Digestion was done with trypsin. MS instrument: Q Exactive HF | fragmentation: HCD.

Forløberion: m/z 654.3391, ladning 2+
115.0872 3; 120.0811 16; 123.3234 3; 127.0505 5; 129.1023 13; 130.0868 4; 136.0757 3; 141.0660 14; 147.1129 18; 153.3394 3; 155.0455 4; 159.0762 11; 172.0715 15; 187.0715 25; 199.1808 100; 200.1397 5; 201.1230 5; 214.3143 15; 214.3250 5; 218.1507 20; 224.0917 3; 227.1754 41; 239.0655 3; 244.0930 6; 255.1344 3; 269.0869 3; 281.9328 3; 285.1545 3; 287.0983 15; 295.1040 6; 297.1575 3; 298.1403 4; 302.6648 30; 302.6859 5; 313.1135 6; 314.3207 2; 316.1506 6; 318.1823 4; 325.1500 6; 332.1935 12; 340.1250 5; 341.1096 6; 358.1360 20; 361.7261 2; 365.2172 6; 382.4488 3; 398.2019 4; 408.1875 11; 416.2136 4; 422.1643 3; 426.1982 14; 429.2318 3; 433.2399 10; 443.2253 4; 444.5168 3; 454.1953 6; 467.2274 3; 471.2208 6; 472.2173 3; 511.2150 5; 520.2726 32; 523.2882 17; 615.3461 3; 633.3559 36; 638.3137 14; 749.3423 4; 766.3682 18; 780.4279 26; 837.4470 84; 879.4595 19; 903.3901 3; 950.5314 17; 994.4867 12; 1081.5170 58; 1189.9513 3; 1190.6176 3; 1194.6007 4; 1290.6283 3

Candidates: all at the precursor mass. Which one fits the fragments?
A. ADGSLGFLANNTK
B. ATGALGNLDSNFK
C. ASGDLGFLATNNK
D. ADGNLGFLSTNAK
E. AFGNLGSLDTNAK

D
b and y ions matched: 3 for A, 1 for B, 2 for C, 13 for D and 4 for E.

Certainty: 90%
Peak labels:
* 120.08 = Imm-F
* 129.10 = y1-H2O
* 130.09 = y1-NH3
* 147.11 = y1
* 159.08 = a2
* 172.07 = int(GN)
* 187.07 = b2
* 200.14 = y2-H2O
* 201.12 = y2-NH3
* 218.15 = y2
* 244.09 = b3
* 285.15 = int(GNL)
* 287.10 = int(DGN)
* 318.18 = int(LGF)
* 332.19 = y3
* 340.13 = b4-H2O
* 341.11 = b4-NH3
* 358.14 = b4
* 416.21 = y4-NH3
* 433.24 = y4
* 443.23 = a5
* 454.20 = b5-NH3
* 471.22 = b5
* 511.22 = b6-NH3
* 520.27 = y5
* 615.35 = y6-H2O
* 633.36 = y6
* 780.43 = y7
* 837.45 = y8
* 950.53 = y9